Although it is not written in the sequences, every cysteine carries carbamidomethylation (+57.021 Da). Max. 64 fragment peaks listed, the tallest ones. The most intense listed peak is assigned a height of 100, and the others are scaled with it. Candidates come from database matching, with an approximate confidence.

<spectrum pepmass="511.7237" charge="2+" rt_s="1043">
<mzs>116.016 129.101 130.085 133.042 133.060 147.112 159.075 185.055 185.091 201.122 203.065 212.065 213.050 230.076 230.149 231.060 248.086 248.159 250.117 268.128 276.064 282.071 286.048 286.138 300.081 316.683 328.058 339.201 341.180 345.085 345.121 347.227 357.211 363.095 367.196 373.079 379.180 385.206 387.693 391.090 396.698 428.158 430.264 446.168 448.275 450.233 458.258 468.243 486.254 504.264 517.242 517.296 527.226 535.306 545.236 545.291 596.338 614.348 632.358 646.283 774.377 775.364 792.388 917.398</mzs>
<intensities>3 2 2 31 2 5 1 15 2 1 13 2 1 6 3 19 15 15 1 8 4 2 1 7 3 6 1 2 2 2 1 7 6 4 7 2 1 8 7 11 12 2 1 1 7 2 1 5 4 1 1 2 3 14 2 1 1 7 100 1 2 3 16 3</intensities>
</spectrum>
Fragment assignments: y1 +K (147.112), y2 +T (248.159), y3 +V (347.227), y4 +T (448.275), y5 +S (535.306), y6 +P (632.358), y6^2 (316.683), y7 +C (792.388), y7^2 (396.698), b2 +DD (231.060), b3 +C (391.090), y1-18 (129.101), y1-17 (130.085), y2-18 (230.149), y4-18 (430.264), y5-18 (517.296), y6-18 (614.348), y7-18 (774.377), y7-17 (775.364), y7-18^2 (387.693), b2-18 (213.050), b3-18 (373.079), a2 (203.065), a3 (363.095), internal-PS (185.091), internal-TV (201.122), internal-PST-18 (268.128), internal-DC (276.064), internal-PST (286.138), internal-CPS (345.121), internal-PSTV (385.206), internal-CPST (446.168), internal-PSTVT (486.254), imm C(cam) (133.042)
Ranked matches:
* DDCPSTVTK, high, 99%
PTMs: only the fixed ones; Elemental formula: C40H67N11O18S; Calculated mass: 1021.4386 Da; Error: -5.6 ppm; Cleavages seen: 7 of 8; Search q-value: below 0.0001; Protein: Resistin-like gamma (Retnlg, Q8K426); Residues: 49-57; Order taken from the database: none

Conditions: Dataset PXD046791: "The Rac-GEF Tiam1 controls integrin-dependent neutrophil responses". Sample from Mus musculus. Recorded for this sample: material: neutrophils; treatment: fMLP; bait GST-Rac1-G15A; extract: GST-Rac1-G15A pull-down, high-pH reversed-phase fractions. Enzyme used for proteolysis: trypsin. Mass spectrometer: Orbitrap Fusion Lumos. Fragmentation method: HCD.